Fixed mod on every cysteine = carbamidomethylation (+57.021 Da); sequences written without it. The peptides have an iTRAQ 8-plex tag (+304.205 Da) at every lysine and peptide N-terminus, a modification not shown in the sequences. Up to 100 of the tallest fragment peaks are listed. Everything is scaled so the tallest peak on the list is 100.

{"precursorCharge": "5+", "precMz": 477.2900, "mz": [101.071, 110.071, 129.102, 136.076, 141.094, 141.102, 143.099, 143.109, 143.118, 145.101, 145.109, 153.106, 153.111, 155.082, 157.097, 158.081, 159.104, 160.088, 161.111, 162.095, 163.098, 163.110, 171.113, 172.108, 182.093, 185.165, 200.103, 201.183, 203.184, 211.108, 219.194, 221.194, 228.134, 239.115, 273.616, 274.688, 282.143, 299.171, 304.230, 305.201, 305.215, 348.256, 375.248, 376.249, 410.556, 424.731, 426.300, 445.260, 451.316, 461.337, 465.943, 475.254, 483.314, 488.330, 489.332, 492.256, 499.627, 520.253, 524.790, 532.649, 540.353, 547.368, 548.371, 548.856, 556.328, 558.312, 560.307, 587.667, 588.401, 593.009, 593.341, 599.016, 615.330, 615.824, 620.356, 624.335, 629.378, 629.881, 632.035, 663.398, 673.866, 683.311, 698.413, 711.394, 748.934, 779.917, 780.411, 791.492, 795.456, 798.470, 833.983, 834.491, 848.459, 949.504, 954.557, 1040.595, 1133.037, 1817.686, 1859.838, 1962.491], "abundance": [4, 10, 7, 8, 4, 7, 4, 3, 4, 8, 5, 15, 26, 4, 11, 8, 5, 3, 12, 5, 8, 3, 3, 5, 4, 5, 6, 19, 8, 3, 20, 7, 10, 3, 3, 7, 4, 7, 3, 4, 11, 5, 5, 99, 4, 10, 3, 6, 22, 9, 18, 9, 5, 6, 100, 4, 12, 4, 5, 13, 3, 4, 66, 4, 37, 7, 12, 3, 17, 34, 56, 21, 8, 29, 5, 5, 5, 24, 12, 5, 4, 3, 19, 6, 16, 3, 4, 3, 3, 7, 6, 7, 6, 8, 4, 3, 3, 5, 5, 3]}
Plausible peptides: {"AIVQAVTHYKDPK": 0.99}
Modified residues: only the fixed ones
Formula: C88[13C]21H180N27[15N]3O28
Explained intensity: 55%
Measured neutral mass: 2381.414 Da
Identified fragments:
y1: 451.316
y2: 548.371
y2²⁺: 274.688
y3: 663.398
y5²⁺: 629.881
y6²⁺: 698.413
y6³⁺: 465.943
y7²⁺: 748.934
y7³⁺: 499.627
y8²⁺: 798.470
y8³⁺: 532.649
y9²⁺: 833.983
y9³⁺: 556.328
y10³⁺: 599.016
y11³⁺: 632.035
b1: 376.249
b2: 489.332
b3: 588.401
a1: 348.256
a2: 461.337
internal AV-CO: 143.118
internal AV: 171.113
internal QA-CO: 172.108
internal QA: 200.103
internal VQ: 228.134
internal TH: 239.115
internal VQA: 299.171
internal YKD: 711.394
internal HYKD: 848.459
imm(Q): 101.071
imm(H): 110.071
imm(Y): 136.076
whole tag: 305.215
y9²⁺ M+1: 834.491

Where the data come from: Organism of origin: Phaeodactylum tricornutum. Experimental condition: material: cells; fraction: fraction 2. Instrument | LTQ Orbitrap Velos.